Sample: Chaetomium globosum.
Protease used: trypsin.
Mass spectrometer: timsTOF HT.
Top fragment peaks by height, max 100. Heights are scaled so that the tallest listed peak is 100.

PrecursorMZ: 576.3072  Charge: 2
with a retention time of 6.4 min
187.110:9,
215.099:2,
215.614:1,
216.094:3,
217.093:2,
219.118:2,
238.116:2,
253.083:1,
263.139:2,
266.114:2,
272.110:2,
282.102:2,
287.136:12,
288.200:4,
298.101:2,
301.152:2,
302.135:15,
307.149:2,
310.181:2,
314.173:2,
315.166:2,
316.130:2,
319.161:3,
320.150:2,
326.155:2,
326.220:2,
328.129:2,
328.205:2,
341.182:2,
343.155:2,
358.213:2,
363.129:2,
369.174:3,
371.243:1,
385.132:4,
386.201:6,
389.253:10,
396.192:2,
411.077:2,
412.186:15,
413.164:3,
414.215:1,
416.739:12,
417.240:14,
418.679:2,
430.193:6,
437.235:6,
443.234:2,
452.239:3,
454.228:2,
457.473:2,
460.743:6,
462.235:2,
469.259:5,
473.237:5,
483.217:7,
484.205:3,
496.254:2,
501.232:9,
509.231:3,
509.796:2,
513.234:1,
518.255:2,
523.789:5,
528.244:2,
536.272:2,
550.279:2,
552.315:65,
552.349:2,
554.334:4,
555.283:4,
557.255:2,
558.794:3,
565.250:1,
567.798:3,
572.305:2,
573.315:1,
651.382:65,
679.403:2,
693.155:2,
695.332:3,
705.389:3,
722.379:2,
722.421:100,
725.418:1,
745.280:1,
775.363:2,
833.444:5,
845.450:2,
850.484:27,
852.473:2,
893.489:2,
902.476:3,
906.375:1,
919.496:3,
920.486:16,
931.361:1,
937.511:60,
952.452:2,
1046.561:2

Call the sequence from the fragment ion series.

From precursor m/z 576.3072 and charge 2+, the neutral mass comes to 1150.600 Da.

Start at 19.018 (water plus a proton) and follow the y series from the C-terminus:
y2 288.200: +269.182 = perhaps L/I + R (order unknown)
y3 389.253: +101.053 = T
y4 552.315: +163.062 = Y
y5 651.382: +99.067 = V
y6 722.421: +71.039 = A
y7 850.484: +128.063 = Q
y8 937.511: +87.027 = S
The gap from the last y ion to the whole peptide (MH+) is 214.10, which corresponds to perhaps D + V (order unknown)

b ions read from the N-terminal end; the starting point is a proton (1.007):
b2 215.099: +214.092 = perhaps D + V (order unknown)
b3 302.135: +87.036 = S
b4 430.193: +128.058 = Q
b5 501.232: +71.039 = A

Reading, N- to C-terminus: {214.092}SQAVYT{269.182} (unresolved stretches are given as masses).

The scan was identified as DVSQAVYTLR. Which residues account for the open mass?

214.092: DV, 214.095 by calculation
269.182: LR, 269.185 by calculation
Peptide mass: 1150.598 Da (calculated).

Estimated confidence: 99%
Marked peaks: 187.110: a2, 215.099: b2, 263.139: internal VY, 287.136: internal SQA, 288.200: y2, 302.135: b3, 315.166: internal VSQ, 371.243: y3-H2O, 386.201: internal VSQA, 389.253: y3, 412.186: b4-H2O, 413.164: b4-NH3, 416.739: y7-H2O++, 430.193: b4, 460.743: y8-NH3++, 462.235: internal QAVY, 469.259: y8++, 473.237: a5, 483.217: b5-H2O, 484.205: b5-NH3, 501.232: b5, 552.315: y4, 567.798: prec-NH3++, 651.382: y5, 705.389: y6-NH3, 722.421: y6, 833.444: y7-NH3, 850.484: y7, 919.496: y8-H2O, 920.486: y8-NH3, 937.511: y8